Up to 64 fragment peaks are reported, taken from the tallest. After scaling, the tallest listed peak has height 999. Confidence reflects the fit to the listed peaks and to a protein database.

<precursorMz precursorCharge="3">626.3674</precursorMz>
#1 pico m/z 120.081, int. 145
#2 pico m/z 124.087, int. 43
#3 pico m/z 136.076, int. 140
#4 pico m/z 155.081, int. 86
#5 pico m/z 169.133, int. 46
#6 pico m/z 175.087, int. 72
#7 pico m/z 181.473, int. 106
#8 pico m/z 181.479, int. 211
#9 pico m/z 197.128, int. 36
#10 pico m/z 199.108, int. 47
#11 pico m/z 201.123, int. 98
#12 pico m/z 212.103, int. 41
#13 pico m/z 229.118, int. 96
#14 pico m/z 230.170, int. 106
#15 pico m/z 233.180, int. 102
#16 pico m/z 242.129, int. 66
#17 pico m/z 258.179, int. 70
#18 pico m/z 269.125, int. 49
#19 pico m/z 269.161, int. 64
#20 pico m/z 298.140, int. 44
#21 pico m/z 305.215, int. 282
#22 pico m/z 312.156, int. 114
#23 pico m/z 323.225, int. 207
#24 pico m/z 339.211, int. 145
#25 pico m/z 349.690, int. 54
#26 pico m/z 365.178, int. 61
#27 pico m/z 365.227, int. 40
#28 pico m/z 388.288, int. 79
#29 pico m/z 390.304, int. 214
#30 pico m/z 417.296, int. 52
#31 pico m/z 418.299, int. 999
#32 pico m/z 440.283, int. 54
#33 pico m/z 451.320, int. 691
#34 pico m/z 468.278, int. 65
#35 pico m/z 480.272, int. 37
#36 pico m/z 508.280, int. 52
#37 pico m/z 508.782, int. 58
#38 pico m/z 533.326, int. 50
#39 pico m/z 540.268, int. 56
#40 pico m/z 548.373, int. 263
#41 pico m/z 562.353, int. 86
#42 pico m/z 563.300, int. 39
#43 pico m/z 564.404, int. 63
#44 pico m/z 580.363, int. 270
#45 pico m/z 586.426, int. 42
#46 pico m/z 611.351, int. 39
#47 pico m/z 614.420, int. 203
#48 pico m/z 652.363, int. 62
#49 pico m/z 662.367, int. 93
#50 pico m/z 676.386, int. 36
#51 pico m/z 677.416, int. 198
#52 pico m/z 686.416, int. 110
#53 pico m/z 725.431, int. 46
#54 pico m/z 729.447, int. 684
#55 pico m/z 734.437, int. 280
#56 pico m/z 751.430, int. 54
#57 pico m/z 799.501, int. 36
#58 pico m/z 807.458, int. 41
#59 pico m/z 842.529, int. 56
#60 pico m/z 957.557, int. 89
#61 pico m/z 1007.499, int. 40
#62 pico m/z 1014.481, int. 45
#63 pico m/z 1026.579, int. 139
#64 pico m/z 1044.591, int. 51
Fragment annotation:
m/z 451.320: y1 +K[+304.2071]
m/z 580.363: y2 +E
m/z 677.416: y3 +P
m/z 339.211: y3++
m/z 734.437: y4 +G
m/z 418.299: b1 +[+304.2071]-L
m/z 614.420: b3 +PV
m/z 729.447: b4 +D
m/z 842.529: b5 +L
m/z 957.557: b6 +D
m/z 1044.591: b7 +S
m/z 562.353: y2-H2O
m/z 1026.579: b7-H2O
m/z 390.304: a1
m/z 586.426: a3
m/z 155.081: int(GP)
m/z 169.133: int(PV-CO)
m/z 197.128: int(PV)
m/z 201.123: int(DL-CO)
m/z 229.118: int(DL)
m/z 312.156: int(PVD)
m/z 540.268: int(PVDLD)
m/z 305.215: whole tag
Suggested sequence: [+304.2071]-LPVDLDSVGPEK[+304.2071] (confident, 99%)
PTMs: a TMTpro tag on the N-terminus and a TMTpro tag on K12
Elemental formula: C72[13C]14H143N15[15N]4O26
Intensity explained: 62%
Bond coverage: 10 of 11
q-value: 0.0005
Species: Mus musculus
Precursor neutral mass: 1876.080 Da
Order not shown by the fragments: P2-V3

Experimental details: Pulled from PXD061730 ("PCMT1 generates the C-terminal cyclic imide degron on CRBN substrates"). The study covers Homo sapiens and Mus musculus. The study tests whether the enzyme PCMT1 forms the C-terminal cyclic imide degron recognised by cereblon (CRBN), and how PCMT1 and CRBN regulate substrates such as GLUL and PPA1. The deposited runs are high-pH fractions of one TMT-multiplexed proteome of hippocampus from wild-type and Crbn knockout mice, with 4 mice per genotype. Experimental condition: run type: fraction series; material: hippocampus; tmt channels: wild type and Crbn knockout mice (4 each); fraction: 7. For digestion, trypsin was used. MS2 spectra: HCD, acquired on Orbitrap Eclipse.